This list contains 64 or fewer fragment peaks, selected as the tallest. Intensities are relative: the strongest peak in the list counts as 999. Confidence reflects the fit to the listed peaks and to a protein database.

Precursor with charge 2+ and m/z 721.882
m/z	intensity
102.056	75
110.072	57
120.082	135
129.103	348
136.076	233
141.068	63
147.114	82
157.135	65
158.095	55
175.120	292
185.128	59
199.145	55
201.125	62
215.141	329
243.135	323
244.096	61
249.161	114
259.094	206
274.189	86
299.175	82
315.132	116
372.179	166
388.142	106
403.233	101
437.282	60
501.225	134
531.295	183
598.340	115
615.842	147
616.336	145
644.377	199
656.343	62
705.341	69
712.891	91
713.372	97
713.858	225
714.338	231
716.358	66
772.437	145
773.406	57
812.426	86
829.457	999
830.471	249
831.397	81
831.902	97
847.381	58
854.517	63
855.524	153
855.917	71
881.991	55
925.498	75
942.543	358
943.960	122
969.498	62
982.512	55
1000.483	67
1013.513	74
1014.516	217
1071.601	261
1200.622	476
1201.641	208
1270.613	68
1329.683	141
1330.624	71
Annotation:
m/z 829.457: y7
m/z 1200.622: y10
m/z 942.543: y8
m/z 215.141: a2
m/z 243.135: b2
m/z 175.120: y1
m/z 259.094: int. EE
m/z 644.377: y5
m/z 531.295: y4
m/z 372.179: b3
m/z 772.437: y6
m/z 1329.683: y11
m/z 501.225: b4
m/z 403.233: y3
m/z 713.372: precursor-NH3++
m/z 274.189: y2
m/z 812.426: y7-NH3
m/z 299.175: int. LGQ
m/z 102.056: immonium E
m/z 158.095: y1-NH3
Best hit: IEEELGQLQEVR
Conf.: very strong
Formula: C61H103N17O23
Monoisotopic mass: 1441.7413 Da
Intensity explained: 48%
Bonds covered: 11 of 11
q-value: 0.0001
Source protein: GTP 3',8-cyclase (moaA, A0A1M6ACG8)
Position in protein: 253-264
Neutral mass: 1441.749 Da

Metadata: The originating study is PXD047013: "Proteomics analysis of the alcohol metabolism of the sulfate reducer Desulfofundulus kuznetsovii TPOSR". Organism: Desulfofundulus sp. TPOSR. Experimental condition: strain: TPOSR (DSM 110707); genome: GCF_011393055.1; material: cells; treatment: lactate (20 mM) as electron donor; time: mid-exponential phase. Proteolysis was carried out with trypsin. MS/MS on Orbitrap Exploris 480, fragmentation by HCD.